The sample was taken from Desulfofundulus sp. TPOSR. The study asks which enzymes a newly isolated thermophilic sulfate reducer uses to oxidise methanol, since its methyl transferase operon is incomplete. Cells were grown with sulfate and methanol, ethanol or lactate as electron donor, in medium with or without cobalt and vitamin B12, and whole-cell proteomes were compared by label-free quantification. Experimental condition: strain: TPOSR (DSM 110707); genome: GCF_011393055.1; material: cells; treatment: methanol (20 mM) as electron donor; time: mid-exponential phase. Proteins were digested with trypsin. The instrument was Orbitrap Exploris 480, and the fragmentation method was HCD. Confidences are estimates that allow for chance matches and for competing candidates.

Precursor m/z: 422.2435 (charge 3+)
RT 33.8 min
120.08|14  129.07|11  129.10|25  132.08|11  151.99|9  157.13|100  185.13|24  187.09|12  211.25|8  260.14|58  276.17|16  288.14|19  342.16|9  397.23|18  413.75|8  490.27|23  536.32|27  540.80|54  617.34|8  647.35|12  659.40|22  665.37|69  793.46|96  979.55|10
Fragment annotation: 120.08 immonium F, 157.13 a2, 185.13 b2, 260.14 int(TW-28), 276.17 y2, 288.14 int(TW), 397.23 y6^2, 490.27 y7^2, 536.32 y4, 540.80 y8^2, 647.35 y5-18, 665.37 y5, 793.46 y6, 979.55 y7
Interpretation: AITWKELFTR
Confidence: 0.99
Mass error: +8.8 ppm
Backbone bonds with an ion: 6 of 9
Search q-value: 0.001
Neutral mass: 1263.709 Da
Peptide ends: one end was not made by the enzyme